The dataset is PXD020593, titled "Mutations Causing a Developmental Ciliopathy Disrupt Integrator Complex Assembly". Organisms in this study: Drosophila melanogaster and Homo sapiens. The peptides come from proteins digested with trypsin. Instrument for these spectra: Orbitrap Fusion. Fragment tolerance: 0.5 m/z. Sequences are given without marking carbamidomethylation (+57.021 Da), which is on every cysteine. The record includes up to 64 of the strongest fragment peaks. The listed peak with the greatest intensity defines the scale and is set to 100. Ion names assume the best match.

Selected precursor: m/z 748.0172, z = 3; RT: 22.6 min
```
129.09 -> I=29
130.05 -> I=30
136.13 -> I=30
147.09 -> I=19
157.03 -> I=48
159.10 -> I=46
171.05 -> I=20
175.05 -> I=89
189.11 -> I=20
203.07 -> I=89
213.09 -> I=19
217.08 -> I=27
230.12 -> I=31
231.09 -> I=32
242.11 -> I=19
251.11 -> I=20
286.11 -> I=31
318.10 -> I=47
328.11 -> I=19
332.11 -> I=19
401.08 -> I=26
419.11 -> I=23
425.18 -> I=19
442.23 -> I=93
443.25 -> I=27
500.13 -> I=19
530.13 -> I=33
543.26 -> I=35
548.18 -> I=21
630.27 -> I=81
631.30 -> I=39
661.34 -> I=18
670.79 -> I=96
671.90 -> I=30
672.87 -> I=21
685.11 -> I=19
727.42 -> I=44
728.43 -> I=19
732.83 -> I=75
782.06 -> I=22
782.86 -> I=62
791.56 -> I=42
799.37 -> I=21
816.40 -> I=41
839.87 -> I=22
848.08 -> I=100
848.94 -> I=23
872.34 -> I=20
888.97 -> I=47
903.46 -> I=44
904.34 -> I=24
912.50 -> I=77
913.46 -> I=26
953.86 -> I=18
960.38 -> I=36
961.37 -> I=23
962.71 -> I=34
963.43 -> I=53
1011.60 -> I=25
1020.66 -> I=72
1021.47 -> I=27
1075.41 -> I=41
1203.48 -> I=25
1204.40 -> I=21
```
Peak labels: 157.03 -> y1-H2O, 159.10 -> immonium W, 175.05 -> y1, 203.07 -> b2, 318.10 -> b3, 328.11 -> y3-NH3, 401.08 -> b4-H2O, 419.11 -> b4, 425.18 -> y4-NH3, 442.23 -> y4, 443.25 -> y4 iso1, 530.13 -> b5-H2O, 543.26 -> y5, 548.18 -> b5, 630.27 -> y6, 631.30 -> y6 iso1, 661.34 -> b12-H2O 2+ or b6, 670.79 -> y12 2+, 727.42 -> y13 2+, 791.56 -> y14 2+, 799.37 -> y7-NH3, 816.40 -> y7, 848.08 -> y15 2+, 903.46 -> y8, 904.34 -> y8 iso1, 912.50 -> y16 2+, 960.38 -> y9, 961.37 -> y9 iso1, 963.43 -> y17 2+, 1011.60 -> y18-H2O 2+, 1020.66 -> y18 2+, 1075.41 -> y10, 1203.48 -> y11, 1204.40 -> y11 iso1
Top hit: SDDTEIQLHQDGSWSTPGLR
Estimated confidence: 0.99
Modifications: none | Elemental formula: C94H144N28O36 | Precursor error: -0.0 ppm | Explained intensity: 65% | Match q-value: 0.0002 | Neutral mass: 2241.030 Da | Order not shown by the fragments: S1-D2, P17-L19